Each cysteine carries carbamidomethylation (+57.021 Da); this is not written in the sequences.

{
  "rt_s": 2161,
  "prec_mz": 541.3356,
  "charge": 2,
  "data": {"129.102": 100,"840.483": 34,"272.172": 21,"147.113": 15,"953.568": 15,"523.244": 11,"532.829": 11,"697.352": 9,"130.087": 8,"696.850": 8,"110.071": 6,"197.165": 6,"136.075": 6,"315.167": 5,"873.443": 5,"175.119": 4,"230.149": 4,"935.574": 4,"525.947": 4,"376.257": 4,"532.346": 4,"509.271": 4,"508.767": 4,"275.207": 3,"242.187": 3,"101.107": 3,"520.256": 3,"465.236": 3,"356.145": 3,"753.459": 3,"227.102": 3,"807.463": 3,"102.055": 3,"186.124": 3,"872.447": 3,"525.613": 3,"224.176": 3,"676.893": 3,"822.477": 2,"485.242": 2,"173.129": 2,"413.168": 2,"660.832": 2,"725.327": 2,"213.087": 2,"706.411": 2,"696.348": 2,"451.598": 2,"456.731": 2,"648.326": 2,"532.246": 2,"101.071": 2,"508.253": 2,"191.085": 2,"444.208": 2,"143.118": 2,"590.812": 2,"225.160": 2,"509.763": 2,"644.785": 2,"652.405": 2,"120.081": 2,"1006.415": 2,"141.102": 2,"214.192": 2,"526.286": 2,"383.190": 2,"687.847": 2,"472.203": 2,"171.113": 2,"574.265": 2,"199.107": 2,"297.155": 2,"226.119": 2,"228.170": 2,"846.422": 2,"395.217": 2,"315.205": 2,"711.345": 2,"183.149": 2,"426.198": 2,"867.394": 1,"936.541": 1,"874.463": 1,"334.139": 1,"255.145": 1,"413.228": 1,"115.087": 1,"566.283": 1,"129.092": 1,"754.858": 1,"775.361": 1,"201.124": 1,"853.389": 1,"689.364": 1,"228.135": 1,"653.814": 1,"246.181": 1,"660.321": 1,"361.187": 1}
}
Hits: {"KISTYITKK": 0.99}
Modified residues: none; Intensity explained: 51%; Backbone bonds with an ion: 7 of 8; Order not fixed by the main ion series: Y5-I6
Matched peaks:
- 101.107: a1
- 129.102: y1-H2O
- 130.087: y1-NH3
- 136.075: immonium Y
- 147.113: y1
- 214.192: a2
- 224.176: b2-H2O
- 225.160: b2-NH3
- 242.187: b2
- 275.207: y2
- 376.257: y3
- 465.236: ISTY internal
- 532.829: prec-NH3(2+)
- 652.405: y5
- 706.411: b6
- 753.459: y6
- 807.463: b7
- 822.477: y7-H2O
- 840.483: y7
- 936.541: y8-NH3
- 953.568: y8

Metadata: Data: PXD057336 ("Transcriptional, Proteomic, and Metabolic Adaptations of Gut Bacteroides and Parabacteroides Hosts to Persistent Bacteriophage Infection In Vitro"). The digestion used trypsin. Setup: Orbitrap Exploris 480, HCD.